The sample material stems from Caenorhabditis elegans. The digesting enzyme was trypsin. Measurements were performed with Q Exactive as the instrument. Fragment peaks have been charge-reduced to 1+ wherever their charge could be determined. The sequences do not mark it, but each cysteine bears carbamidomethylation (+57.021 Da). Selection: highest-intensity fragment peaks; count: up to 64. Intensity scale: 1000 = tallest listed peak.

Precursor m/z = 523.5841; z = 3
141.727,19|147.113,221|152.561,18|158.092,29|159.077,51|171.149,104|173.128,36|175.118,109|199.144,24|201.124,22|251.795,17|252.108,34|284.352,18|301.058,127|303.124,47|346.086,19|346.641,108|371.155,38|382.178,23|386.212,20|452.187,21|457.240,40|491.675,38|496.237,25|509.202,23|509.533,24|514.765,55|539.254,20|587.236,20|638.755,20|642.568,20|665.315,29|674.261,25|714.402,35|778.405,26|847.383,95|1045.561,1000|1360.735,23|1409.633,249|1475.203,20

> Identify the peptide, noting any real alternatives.
HNHTDSVLM[+15.9949]EEIK
Reliability: 99%

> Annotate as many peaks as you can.
147.11 -> y1; 665.32 -> y5; 778.41 -> y6; 252.11 -> b2; 303.12 -> b5^2; 346.64 -> b6^2; 714.40 -> y6-64; 371.16 -> b3-18; 587.24 -> b5-18; 674.26 -> b6-18

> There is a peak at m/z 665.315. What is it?
Identity of m/z 665.315: y5 - the last 5 residues (MEEIK), charge 1+.

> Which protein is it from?
26S proteasome non-ATPase regulatory subunit 1 (rpn-2, Q18115), residues 322 to 334.

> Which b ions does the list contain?
b2, b5 and b6.

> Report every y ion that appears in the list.
y1, y5 and y6.